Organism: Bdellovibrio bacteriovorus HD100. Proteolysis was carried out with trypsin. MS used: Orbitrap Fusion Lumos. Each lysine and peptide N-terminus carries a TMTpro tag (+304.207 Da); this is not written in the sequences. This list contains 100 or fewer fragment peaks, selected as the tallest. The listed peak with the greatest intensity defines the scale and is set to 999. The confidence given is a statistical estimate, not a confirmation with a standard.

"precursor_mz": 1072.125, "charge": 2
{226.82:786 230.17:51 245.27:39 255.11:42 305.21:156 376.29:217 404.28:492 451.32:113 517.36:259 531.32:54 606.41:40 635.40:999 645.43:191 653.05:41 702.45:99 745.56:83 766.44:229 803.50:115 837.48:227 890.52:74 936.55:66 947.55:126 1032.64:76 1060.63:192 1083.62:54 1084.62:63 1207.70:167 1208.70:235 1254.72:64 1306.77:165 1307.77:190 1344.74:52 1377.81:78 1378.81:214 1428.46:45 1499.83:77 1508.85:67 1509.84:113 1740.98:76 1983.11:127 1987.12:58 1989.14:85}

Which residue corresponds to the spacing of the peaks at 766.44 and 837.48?
Spacing 71.04 -> alanine (A), residue mass 71.04.

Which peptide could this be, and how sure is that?
VIQGTSGLFVAMPSK, 99%

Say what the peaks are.
whole tag at 305.21; a1 at 376.29; b1 at 404.28; y1 at 451.32; b2 at 517.36; y3 at 635.40; b3 at 645.43; b4 at 702.45; y4 at 766.44; b5 at 803.50; y5 at 837.48; b6 at 890.52; y6 at 936.55; b7 at 947.55; a8 at 1032.64; b8 at 1060.63; y7 at 1083.62; y7 13C at 1084.62; b9 at 1207.70; b9 13C at 1208.70; b10 at 1306.77; b10 13C at 1307.77; b11 at 1377.81; b12 at 1508.85; b12 13C at 1509.84